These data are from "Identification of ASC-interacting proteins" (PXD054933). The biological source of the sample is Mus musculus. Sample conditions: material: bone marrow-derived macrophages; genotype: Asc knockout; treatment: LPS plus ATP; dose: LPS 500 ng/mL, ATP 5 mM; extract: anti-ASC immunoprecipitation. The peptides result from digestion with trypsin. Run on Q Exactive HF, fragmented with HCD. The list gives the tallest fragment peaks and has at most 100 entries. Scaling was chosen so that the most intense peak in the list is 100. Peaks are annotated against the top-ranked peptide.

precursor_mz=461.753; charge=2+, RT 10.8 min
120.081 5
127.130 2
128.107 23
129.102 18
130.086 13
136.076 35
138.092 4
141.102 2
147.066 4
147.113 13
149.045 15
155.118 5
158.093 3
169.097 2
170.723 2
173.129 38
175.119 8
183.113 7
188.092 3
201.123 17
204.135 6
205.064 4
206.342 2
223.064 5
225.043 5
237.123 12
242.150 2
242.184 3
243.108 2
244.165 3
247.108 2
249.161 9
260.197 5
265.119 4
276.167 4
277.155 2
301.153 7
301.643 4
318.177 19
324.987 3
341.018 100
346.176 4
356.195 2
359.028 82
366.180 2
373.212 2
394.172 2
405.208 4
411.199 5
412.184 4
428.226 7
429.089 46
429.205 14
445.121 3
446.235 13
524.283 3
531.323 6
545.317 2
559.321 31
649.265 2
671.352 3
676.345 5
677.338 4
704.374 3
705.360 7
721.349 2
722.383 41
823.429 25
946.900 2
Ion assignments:
129.102,y1-H2O+
130.086,y1-NH3+
136.076,imm(Y)
147.113,y1+
173.129,a2+
183.113,b2-H2O+
201.123,b2+
204.135,y2+
301.153,y3-NH3+
318.177,y3+
346.176,b3-H2O+
356.195,internal LQN
428.226,y4-H2O+
429.205,y4-NH3+
446.235,y4+
559.321,y5+
705.360,y6-NH3+
722.383,y6+
823.429,y7+
Leading candidate: VTYLQNGK
Confidence in the match: confident
Close rivals: none close
Modified residues: none | Chemical formula: C41H67N11O13 | Theoretical neutral mass: 921.4920 Da | Matched intensity: 42% | Bonds covered: 7 of 7 | Precursor neutral mass: 921.491 Da | Order not fixed by the main ion series: none